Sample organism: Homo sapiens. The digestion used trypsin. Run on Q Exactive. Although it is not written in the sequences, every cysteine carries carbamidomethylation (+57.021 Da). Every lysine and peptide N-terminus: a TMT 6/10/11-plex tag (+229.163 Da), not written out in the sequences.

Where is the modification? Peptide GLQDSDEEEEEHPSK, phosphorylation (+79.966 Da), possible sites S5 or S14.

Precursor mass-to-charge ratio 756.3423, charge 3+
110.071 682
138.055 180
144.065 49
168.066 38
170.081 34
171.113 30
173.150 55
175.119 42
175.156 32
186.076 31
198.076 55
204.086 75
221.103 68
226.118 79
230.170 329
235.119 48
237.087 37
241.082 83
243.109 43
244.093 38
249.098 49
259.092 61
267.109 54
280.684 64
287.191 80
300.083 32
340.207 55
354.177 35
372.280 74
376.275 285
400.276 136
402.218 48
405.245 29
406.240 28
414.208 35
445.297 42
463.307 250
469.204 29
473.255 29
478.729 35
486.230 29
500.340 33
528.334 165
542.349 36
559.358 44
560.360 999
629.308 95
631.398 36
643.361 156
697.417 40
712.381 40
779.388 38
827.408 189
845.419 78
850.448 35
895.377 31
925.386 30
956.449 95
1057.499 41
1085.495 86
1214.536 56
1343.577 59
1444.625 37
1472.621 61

Assigned site S5: GLQDS(+79.97)DEEEEEHPSK. Evidence: y3 2+ at 280.684, y2 at 463.307 and y3 at 560.360. Fits S5. Does not fit S14.

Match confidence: very strong
Peaks accounted for: 560.360 [y3], 110.071 [H immonium], 230.170 [cleaved tag], 376.275 [y1], 463.307 [y2], 827.408 [b6-H3PO4], 528.334 [b3], 643.361 [b4], 400.276 [b2], 956.449 [b7-H3PO4], 1085.495 [b8-H3PO4], 241.082 [internal-EE-H2O], 287.191 [b1], 372.280 [a2], 280.684 [y3 2+], 1472.621 [b11-H3PO4], 259.092 [internal-EE], 1343.577 [b10-H3PO4], 1214.536 [b9-H3PO4], 340.207 [y4-H2O 2+], 267.109 [internal-EH], 249.098 [internal-EH-H2O], 235.119 [internal-HP], 445.297 [y2-H2O], 697.417 [y4], 712.381 [b5-H3PO4], 244.093 [internal-QD], 542.349 [y3-H2O], 500.340 [a3], 925.386 [b6]